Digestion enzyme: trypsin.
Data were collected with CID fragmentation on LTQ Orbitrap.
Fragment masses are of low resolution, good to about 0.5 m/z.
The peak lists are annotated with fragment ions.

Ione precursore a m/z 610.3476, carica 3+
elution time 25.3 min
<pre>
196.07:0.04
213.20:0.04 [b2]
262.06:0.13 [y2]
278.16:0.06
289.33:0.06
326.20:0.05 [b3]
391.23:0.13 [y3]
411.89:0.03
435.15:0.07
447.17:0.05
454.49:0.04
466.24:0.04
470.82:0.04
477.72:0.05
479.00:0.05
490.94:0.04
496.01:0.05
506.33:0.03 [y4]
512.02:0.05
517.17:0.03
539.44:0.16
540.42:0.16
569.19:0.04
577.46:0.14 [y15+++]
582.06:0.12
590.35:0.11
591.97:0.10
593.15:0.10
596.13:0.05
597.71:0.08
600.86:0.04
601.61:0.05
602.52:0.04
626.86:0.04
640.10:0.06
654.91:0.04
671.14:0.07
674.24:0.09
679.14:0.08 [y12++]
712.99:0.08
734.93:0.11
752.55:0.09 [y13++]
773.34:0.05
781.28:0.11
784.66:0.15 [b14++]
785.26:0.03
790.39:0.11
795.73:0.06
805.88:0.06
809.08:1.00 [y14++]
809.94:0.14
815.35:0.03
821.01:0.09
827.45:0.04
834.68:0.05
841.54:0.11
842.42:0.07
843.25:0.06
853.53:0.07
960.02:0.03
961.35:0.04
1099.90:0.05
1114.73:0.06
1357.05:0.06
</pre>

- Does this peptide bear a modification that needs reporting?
  None.

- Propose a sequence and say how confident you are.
  VILFSHLGKVKTDEDK (prob. 0.99)

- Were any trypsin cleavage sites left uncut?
  2 missed: after K9 and K11.

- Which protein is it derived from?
  Phosphoglycerate kinase (pgk, A0A2T5IN96), residues 54 to 69.

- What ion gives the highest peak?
  The peak at m/z 809.08 is the ion y14++, which here means the last 14 residues (LFSHLGKVKTDEDK), charge 2+.